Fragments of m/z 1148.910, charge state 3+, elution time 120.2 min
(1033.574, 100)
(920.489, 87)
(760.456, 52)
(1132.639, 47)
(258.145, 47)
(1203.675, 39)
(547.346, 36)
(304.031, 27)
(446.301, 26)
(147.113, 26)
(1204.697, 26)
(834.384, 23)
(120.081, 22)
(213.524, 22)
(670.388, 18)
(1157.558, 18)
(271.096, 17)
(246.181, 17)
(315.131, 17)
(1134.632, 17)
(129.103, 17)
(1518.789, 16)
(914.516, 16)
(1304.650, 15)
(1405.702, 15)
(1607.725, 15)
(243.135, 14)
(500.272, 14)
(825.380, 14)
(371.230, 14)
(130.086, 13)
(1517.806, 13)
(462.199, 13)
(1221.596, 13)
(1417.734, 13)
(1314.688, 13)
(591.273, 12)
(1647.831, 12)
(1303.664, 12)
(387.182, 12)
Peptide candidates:
  SGIIETTFKDETETDLFGEQAVLC(+57.02)GGVTSLVK, probability 90%
Molecular formula: C150H242N36O54S; From protein: Ketol-acid reductoisomerase (NADP(+)) (ilvC, A0AAI8MPY0); Location: 179-210; Organism: Helicobacter cinaedi; Precursor neutral mass: 3443.708 Da; Order not fixed by the main ion series: S1-I3, T6-E11, T12-D15, L16-F17, G18-Q20, G25-V27, S29-L30
Ions assigned:
* 1033.574 = y10+
* 920.489 = y9+
* 760.456 = y8+
* 1132.639 = y11+
* 258.145 = b3+
* 1203.675 = y12+
* 547.346 = y5+
* 446.301 = y4+
* 147.113 = y1+
* 834.384 = b15++
* 120.081 = imm(F)
* 246.181 = y2+
* 315.131 = internal GEQ
* 129.103 = y1-H2O+
* 1304.650 = b12-H2O+
* 243.135 = internal IE
* 500.272 = b5+
* 825.380 = b15-H2O++
* 371.230 = b4+
* 130.086 = y1-NH3+
* 1517.806 = y15+
* 462.199 = internal FGEQ
* 1221.596 = b11+
* 1647.831 = y16-NH3+

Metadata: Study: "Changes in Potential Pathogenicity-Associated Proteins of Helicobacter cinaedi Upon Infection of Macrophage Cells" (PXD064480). Species of origin: Helicobacter cinaedi CCUG 18818 = ATCC BAA-847. Protein digestion was performed with trypsin. Acquisition instrument: Q Exactive HF.